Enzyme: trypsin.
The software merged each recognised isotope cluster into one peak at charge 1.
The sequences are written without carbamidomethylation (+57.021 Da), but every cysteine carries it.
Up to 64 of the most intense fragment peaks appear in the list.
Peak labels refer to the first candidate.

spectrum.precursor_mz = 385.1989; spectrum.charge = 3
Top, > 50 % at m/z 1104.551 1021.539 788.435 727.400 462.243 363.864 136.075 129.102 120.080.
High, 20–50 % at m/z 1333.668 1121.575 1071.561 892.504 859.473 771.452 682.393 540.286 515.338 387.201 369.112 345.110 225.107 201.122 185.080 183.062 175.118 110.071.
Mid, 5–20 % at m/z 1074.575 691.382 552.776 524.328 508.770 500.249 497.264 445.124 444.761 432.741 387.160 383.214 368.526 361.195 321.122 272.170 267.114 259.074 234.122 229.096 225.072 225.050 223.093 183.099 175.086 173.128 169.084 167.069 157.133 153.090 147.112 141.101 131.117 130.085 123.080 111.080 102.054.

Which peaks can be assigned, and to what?
120.08: immonium F; 175.12: y1; 267.11: a2; 361.20: y2; 363.86: precursor-CH4SO^3; 462.24: y3; 500.25: b5-CH4SO; 691.38: y5; 788.44: y6; 859.47: y7

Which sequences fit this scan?
M[Oxidation]FAPTKTWR [99%]

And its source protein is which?
Large ribosomal subunit protein uL4 (RPL4, P36578, Homo sapiens), residues 101 to 109 (shared; other genes: 1).

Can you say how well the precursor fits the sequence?
By calculation the m/z is 385.1989, which means an error of -0.1 ppm.